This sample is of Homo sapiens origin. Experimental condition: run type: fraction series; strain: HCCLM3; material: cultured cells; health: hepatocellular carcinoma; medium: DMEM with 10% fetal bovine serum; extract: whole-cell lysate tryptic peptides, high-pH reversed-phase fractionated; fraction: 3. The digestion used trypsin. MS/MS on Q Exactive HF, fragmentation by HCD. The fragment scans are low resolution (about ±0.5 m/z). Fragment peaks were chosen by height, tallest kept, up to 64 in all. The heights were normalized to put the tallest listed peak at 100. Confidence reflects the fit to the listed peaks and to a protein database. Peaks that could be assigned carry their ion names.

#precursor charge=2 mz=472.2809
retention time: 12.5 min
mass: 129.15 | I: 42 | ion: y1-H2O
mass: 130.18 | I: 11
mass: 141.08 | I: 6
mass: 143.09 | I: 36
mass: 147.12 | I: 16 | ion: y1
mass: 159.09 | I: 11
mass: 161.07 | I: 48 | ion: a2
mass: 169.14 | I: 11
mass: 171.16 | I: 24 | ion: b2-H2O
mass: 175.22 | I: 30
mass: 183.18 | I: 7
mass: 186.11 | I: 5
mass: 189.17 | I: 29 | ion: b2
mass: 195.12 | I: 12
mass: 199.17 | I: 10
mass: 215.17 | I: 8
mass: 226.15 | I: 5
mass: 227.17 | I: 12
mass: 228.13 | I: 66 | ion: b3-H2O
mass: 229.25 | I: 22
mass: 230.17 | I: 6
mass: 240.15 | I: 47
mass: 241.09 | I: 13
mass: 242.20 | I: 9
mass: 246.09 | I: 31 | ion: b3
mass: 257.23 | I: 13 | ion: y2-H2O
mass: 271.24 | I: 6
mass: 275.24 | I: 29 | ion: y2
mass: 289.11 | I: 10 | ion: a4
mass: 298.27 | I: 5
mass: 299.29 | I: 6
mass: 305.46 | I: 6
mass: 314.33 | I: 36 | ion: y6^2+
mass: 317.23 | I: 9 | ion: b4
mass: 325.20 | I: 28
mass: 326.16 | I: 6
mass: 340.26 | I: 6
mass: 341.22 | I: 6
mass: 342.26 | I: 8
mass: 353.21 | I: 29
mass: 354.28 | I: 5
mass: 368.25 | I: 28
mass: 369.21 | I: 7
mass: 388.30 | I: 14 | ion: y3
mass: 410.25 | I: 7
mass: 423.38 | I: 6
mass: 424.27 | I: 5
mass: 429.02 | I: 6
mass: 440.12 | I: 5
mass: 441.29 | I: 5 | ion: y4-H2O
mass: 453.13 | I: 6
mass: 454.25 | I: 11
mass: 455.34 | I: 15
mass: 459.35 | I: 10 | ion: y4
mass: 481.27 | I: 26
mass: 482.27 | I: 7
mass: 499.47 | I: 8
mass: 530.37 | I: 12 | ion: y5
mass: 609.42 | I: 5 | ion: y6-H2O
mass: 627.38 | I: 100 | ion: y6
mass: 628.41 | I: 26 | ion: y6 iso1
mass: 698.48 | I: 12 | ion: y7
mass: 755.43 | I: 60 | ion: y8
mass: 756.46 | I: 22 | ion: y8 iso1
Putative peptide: STGAPAAIKK (very high)
Modifications: none
Formula: C41H74N12O13
Backbone bonds with an ion: 8 of 9
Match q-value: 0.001
From protein: Macrophage-capping protein (CAPG, P40121)
Location: 129-138
Order not shown by the fragments: S1-T2